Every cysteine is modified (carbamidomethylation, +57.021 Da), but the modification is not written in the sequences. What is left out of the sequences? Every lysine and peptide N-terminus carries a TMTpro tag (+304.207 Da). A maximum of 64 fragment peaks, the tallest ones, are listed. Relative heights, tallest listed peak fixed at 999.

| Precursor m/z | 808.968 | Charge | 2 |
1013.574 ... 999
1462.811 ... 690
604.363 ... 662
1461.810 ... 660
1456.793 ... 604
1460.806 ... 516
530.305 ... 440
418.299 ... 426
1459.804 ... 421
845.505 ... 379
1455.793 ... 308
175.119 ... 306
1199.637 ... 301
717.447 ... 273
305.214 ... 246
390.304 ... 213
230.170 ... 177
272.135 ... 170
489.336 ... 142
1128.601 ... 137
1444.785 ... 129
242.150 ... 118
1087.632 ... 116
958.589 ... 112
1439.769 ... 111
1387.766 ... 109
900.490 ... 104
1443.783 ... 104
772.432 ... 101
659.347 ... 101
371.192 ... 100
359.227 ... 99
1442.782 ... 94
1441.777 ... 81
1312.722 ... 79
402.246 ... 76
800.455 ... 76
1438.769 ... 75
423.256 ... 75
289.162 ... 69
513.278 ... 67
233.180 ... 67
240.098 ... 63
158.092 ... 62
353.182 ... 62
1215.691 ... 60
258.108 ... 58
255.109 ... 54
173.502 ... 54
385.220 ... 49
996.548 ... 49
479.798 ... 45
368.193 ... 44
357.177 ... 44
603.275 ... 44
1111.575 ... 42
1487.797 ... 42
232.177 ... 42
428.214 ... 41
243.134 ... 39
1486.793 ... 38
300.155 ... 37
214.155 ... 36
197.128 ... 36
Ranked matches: {"LADIQIEQLNR": "high"}
Modified residues: only the fixed ones
Monoisotopic mass: 1615.9218 Da
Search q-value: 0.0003
Source protein: Prefoldin subunit 1 (Pfdn1, A0A8I6A4I0)
Protein positions: 29-39
Neutral mass: 1615.921 Da
Order not shown by the fragments: none
Ions assigned:
- 158.09: y1-NH3
- 175.12: y1
- 214.16: internal IQ-CO
- 240.10: internal EQ-H2O
- 242.15: internal IQ
- 243.13: internal IE
- 258.11: internal EQ
- 272.14: y2-NH3
- 289.16: y2
- 300.16: internal ADI
- 305.21: cleaved tag
- 353.18: internal QIE-H2O
- 357.18: internal DIQ
- 371.19: internal QIE
- 385.22: y3-NH3
- 390.30: a1
- 402.25: y3
- 418.30: b1
- 428.21: internal ADIQ
- 489.34: b2
- 513.28: y4-NH3
- 530.31: y4
- 604.36: b3
- 659.35: y5
- 717.45: b4
- 772.43: y6
- 800.46: parent-NH3 2+
- 845.51: b5
- 900.49: y7
- 958.59: b6
- 996.55: y8-NH3
- 1013.57: y8
- 1087.63: b7
- 1111.58: y9-NH3
- 1128.60: y9
- 1199.64: y10
- 1215.69: b8

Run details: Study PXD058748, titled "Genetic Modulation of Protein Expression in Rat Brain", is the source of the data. The sample was obtained from Rattus norvegicus. Experimental condition: material: whole brain. Proteins were subjected to digestion with trypsin. The spectra come from Orbitrap Fusion, and fragmentation was by HCD.